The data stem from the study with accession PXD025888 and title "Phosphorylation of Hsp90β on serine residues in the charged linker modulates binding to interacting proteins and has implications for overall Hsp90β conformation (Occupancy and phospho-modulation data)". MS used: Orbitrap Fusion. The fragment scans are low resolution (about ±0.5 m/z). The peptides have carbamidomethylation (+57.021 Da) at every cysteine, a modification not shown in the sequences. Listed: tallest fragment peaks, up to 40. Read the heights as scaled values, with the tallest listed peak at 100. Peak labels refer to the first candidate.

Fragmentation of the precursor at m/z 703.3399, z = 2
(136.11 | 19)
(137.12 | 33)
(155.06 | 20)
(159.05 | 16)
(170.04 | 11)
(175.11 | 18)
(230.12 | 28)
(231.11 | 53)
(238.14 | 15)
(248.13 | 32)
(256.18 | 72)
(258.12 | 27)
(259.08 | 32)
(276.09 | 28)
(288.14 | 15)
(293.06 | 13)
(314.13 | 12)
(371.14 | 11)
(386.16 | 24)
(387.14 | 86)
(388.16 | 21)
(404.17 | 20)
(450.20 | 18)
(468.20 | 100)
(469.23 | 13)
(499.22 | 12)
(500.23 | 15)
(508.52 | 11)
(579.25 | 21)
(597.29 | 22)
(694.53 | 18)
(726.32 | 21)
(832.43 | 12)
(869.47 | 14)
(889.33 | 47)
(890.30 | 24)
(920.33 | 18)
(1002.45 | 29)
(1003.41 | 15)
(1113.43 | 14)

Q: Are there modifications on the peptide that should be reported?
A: Yes. Reportable: a heavy SILAC label on K11.

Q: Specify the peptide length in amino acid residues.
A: The peptide is 11 residues long.

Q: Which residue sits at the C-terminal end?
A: Lysine, K.

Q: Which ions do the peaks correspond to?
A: y1 +K[Label:13C(6)15N(2)] at 155.06 | y2 +T at 256.18 | y3 +D at 371.14 | y4 +P at 468.20 | y5 +E at 597.29 | y6 +E at 726.32 | y7 +Y at 889.33 | y8 +L at 1002.45 | b2 +QF at 276.09 | b3 +Q at 404.17 | y1-H2O at 137.12 | y2-H2O at 238.14 | y4-H2O at 450.20 | y5-H2O at 579.25 | b2-H2O at 258.12 | b2-NH3 at 259.08 | b3-H2O at 386.16 | b3-NH3 at 387.14 | b4-H2O at 499.22 | b4-NH3 at 500.23 | b7-H2O at 920.33 | a2 at 248.13 | parent-H2O++ at 694.53 | immonium Y at 136.11 | b3-NH3 isotope at 388.16 | y4 isotope at 469.23 | y7 isotope at 890.30 | y8 isotope at 1003.41

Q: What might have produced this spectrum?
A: QFQLYEEPDTK[Label:13C(6)15N(2)]
Reliability: 99%

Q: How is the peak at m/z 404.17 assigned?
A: m/z 404.17: b3, the first 3 residues (QFQ), charge 1+.

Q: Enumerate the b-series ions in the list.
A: b2 and b3.

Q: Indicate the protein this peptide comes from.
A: A-kinase anchor protein 8 (AKAP8, O43823), residues 307 to 317.